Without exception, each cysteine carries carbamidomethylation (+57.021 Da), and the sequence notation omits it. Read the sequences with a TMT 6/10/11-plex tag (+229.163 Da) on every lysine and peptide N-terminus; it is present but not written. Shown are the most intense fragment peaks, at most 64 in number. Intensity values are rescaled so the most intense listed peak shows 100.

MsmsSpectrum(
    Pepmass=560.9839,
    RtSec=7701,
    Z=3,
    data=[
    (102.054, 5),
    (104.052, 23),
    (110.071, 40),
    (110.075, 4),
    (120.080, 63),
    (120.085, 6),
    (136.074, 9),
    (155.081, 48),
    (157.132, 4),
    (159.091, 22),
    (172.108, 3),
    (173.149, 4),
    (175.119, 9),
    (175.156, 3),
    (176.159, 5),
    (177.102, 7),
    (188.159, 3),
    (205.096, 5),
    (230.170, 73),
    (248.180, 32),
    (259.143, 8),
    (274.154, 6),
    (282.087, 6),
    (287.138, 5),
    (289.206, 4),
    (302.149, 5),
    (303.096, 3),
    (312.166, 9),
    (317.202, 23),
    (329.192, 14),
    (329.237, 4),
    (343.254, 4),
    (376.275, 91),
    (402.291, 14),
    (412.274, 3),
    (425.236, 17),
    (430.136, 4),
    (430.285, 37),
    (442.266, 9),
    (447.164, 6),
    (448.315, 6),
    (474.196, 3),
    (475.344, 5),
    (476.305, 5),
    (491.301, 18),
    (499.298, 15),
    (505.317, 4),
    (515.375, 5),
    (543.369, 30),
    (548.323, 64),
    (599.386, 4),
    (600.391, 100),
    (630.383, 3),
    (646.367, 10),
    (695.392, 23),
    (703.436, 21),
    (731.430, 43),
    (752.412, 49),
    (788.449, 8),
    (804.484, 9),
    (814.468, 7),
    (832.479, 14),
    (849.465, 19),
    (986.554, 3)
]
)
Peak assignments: y1+ +K 376.275; y2+ +D 491.301; y3+ +G 548.323; y4+ +F 695.392; y5+ +G 752.412; y6+ +P 849.465; y6++ 425.236; b1+ +S 317.202; b2+ +I 430.285; b3+ +L 543.369; b4+ +G 600.391; b5+ +M 731.430; b6+ +T 832.479; b8+ +PG 986.554; b2-H2O+ 412.274; b6-H2O+ 814.468; a1+ 289.206; a2+ 402.291; a3+ 515.375; a5+ 703.436; a6+ 804.484; internal PG 155.081; internal GF-CO 177.102; internal GF 205.096; internal PGF 302.149; internal PGFGD 474.196; immonium M 104.052; immonium F 120.080; tag ion 230.170
Proposed sequence: SILGMTPGFGDK - 99%
Chemical formula: C70[13C]8H127N15[15N]2O21S; Calculated monoisotopic mass: 1679.9322 Da; Mass error: -1.4 ppm; Intensity explained: 74%; Backbone bonds with an ion: 11 of 11; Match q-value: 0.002; Species: Mus musculus; Observed mass: 1679.930 Da; Residues the ladder does not order: none

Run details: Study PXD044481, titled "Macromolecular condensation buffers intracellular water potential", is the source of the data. The sample material stems from Mus musculus. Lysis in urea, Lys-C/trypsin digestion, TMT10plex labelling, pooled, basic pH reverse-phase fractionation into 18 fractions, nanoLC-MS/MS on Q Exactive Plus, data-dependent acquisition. Sample conditions: material: primary lung fibroblasts; tmt channels: control, hypoosmotic, hyperosmotic, low temperature, high temperature (duplicates) mixed in one run. The digesting enzyme was trypsin. The technique used to fragment the peptides was HCD.